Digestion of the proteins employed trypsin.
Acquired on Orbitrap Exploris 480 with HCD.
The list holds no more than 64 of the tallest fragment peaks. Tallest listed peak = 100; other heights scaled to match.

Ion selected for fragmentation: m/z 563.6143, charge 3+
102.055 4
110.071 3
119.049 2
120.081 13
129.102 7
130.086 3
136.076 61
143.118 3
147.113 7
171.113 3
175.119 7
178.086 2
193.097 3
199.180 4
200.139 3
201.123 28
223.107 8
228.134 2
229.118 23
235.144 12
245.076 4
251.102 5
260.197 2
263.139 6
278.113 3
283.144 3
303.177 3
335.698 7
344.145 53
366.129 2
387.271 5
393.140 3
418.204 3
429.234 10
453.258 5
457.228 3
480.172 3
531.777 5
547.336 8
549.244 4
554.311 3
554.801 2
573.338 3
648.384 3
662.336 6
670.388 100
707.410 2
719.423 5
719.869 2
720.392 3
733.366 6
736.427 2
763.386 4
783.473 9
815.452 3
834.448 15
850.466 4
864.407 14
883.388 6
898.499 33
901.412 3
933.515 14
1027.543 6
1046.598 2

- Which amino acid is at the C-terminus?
  Residue: arginine (R).

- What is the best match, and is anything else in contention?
  YSDYNIVDATPFKR - 99%

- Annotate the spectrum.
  {"immonium F": 120.08, "immonium Y": 136.08, "y1": 175.12, "a2": 223.11, "b2": 251.10, "b3": 366.13, "int DYN": 393.14, "int SDYN": 480.17, "y4": 547.34, "y5": 648.38, "y6": 719.42, "y12(2+)": 719.87, "y13(2+)": 763.39, "y7": 834.45, "y8": 933.52, "y9": 1046.60}

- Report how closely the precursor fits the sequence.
  That is an error of +0.3 ppm, since the calculated m/z is 563.6141.

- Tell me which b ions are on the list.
  b2 and b3.

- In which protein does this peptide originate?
  alpha-L-fucosidase (EAJ06_07865, A0A3E4KPY9, Bacteroides intestinalis), residues 117 to 130 (other genes whose proteins hold it: 4).